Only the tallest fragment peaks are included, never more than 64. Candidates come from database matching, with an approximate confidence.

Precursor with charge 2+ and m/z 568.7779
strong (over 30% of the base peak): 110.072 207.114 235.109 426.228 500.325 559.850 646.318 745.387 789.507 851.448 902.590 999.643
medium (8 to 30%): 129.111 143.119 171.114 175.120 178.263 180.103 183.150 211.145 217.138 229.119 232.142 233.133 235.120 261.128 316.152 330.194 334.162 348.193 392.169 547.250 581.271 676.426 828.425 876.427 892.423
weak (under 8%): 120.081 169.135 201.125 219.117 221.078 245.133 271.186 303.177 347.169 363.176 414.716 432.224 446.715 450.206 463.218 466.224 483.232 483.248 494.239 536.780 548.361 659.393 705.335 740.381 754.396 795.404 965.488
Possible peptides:
- MIM(+15.99)VVDEAGR (more likely than not, 80%)
- M(+15.99)IMVVDEAGR (less likely, 20%)
Positional isomers that this scan does not fully resolve.
From protein: Ferredoxin III (RHE_PD00302, Q8KLI0)
Taxon: Rhizobium etli
Measured neutral mass: 1135.541 Da
Ion assignments, taking the likeliest candidate: y7 at 745.387 | y6 at 646.318 | a2 at 217.138 | y2 at 232.142 | b3 at 392.169 | y8 at 892.423 | y1 at 175.120 | y5 at 547.250 | y8-CH4SO at 828.425 | y4 at 432.224 | b2 at 245.133 | precursor-CH4SO²⁺ at 536.780 | y8²⁺ at 446.715 | y3 at 303.177 | b6 at 705.335 | y8-CH4SO²⁺ at 414.716

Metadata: Biological source: Rhizobium etli CFN 42. Cleaved with trypsin. These are HCD spectra acquired on LTQ.